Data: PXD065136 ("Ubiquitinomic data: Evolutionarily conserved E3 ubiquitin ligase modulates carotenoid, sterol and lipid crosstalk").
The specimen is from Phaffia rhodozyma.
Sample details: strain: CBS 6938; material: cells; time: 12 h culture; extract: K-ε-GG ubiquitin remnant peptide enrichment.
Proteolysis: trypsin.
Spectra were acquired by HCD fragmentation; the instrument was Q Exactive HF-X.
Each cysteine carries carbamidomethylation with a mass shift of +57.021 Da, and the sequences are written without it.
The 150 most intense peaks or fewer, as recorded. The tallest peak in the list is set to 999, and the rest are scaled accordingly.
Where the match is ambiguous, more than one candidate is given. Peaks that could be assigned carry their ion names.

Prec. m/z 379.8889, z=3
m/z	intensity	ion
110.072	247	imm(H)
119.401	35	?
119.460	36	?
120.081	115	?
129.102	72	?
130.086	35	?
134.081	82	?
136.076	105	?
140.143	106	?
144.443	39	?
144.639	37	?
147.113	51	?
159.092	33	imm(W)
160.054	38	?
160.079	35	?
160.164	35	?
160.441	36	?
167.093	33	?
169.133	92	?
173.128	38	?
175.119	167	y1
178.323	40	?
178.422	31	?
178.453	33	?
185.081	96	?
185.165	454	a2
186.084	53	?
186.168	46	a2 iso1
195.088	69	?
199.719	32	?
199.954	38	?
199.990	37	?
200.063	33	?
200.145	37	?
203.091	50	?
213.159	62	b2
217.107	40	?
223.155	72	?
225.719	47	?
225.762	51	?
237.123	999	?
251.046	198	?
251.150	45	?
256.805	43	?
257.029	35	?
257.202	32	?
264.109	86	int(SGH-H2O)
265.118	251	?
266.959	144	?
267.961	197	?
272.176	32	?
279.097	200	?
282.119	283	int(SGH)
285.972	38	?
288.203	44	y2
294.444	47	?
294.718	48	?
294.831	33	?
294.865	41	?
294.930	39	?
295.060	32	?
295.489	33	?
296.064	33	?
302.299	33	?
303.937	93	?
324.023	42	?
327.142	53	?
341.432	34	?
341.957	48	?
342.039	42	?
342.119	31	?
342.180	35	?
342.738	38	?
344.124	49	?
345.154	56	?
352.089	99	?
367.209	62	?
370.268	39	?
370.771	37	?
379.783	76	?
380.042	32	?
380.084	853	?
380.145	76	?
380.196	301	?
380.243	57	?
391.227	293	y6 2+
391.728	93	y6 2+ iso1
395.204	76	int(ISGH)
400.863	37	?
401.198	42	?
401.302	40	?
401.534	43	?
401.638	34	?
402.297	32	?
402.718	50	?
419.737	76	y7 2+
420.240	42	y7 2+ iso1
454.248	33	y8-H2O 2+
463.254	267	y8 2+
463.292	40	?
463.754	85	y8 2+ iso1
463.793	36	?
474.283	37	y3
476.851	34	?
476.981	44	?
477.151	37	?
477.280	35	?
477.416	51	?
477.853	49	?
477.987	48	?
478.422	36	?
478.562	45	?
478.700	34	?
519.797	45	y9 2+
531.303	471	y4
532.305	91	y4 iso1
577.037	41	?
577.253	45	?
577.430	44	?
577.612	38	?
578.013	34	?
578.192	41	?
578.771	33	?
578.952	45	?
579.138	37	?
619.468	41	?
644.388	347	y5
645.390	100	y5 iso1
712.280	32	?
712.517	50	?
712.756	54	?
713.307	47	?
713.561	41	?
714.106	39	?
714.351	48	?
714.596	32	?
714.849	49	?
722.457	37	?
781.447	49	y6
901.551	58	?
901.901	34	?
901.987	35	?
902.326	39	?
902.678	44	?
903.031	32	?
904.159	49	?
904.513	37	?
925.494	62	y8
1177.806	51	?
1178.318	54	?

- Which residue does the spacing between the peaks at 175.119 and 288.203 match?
  Observed 113.084, residue mass 113.084, matched to leucine or isoleucine (L/I).

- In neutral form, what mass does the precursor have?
  Neutral mass = 3 × (m/z − 1.00728) = 1136.645 Da.

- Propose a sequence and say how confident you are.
  VISGHLGWIR (prob. 99%)